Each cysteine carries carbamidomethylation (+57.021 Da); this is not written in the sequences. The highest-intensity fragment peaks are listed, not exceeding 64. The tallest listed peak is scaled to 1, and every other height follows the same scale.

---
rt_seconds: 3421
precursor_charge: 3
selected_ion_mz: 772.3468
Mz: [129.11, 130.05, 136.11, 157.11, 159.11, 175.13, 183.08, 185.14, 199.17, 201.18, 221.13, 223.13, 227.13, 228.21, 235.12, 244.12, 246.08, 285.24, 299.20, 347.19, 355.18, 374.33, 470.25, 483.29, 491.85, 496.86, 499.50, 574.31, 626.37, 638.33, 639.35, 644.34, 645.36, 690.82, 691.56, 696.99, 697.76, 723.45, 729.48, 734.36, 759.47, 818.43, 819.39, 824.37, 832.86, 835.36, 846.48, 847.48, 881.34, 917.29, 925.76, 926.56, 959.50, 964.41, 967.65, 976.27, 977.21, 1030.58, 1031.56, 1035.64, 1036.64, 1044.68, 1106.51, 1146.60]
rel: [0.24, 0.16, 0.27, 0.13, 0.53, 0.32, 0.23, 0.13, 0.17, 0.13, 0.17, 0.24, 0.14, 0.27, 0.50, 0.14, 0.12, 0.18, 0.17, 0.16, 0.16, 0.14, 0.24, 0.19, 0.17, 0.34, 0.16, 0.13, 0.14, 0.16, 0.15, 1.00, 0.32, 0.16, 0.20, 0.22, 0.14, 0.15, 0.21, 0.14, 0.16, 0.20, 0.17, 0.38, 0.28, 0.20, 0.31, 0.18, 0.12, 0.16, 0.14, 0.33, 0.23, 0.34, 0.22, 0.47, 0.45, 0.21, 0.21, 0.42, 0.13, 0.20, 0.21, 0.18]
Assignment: HFANPAEGWAGAAAETCAEAQR
Probability: 99%
Modified residues: only the fixed ones
Elemental formula: C98H143N31O33S
Error: +0.0 ppm
Share of listed intensity explained: 31%
Backbone bonds with an ion: 11 of 21
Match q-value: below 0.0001
Protein match: Uncharacterized protein (MSMEI_0076, I7FCE3)
Residues: 173-194
Observed mass: 2314.019 Da
Peak identities: y1-H2O (157.11); immonium W (159.11); y1 (175.13); b2 or y2-H2O (285.24); y3 (374.33); b4 (470.25); y5 (574.31); b6 (638.33); y13-H2O^2 (644.34); y6 (734.36); b8 (824.37); y7 (835.36); y8 (964.41); y9 (1035.64); y9 isotope (1036.64); y10 (1106.51)

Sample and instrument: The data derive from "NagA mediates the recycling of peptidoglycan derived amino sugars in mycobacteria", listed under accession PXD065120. The sample is from Mycolicibacterium smegmatis. Sample details: material: whole cells; medium: Middlebrook 7H9; time: mid-exponential phase (OD600 0.8); genotype: wild type. Protease for the digest: trypsin. Acquired on Orbitrap Fusion. Fragments were measured at unit resolution, so match them within 0.5 m/z.